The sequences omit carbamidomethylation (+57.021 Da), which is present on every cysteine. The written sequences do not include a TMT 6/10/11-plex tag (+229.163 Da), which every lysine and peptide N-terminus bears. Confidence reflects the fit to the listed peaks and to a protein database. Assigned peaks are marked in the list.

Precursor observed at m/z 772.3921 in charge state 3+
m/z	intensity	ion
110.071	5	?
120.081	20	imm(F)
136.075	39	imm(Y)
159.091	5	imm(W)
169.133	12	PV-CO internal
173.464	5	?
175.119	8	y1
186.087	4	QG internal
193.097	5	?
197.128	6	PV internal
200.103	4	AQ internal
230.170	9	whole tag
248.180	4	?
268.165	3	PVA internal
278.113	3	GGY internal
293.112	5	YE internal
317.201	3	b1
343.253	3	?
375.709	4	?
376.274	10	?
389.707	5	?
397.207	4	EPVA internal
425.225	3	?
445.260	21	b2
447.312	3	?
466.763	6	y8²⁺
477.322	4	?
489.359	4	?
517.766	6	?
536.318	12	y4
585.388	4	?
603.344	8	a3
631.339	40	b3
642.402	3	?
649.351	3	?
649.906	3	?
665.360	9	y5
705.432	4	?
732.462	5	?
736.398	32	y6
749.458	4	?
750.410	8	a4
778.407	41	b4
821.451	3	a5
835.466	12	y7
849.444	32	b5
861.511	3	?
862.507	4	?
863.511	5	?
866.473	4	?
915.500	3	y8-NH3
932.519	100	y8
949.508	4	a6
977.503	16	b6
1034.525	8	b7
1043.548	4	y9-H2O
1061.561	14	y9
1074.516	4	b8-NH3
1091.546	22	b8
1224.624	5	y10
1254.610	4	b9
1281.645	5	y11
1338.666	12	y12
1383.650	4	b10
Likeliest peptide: SQWFAQGGYEPVAETLFR
How sure: 0.99
Error: -1.7 ppm
Share of listed intensity explained: 84%
Cleavages seen: 15 of 17
From protein: Cobalamin-independent methionine synthase MetE C-terminal/archaeal domain-containing protein (CTHT_0019270, G0S313)
Species: Chaetomium thermophilum

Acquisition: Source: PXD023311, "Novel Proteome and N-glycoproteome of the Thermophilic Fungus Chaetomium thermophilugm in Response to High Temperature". This one is from Thermochaetoides thermophila. The sample: strain: CGMCC 3.17990; material: mycelium; medium: CCM medium; time: 3 days growth; temperature: 30, 50 and 55 °C mixed in one TMT set; fraction: 12. Proteolysis was carried out with trypsin. The spectra come from Q Exactive Plus, and fragmentation was by HCD.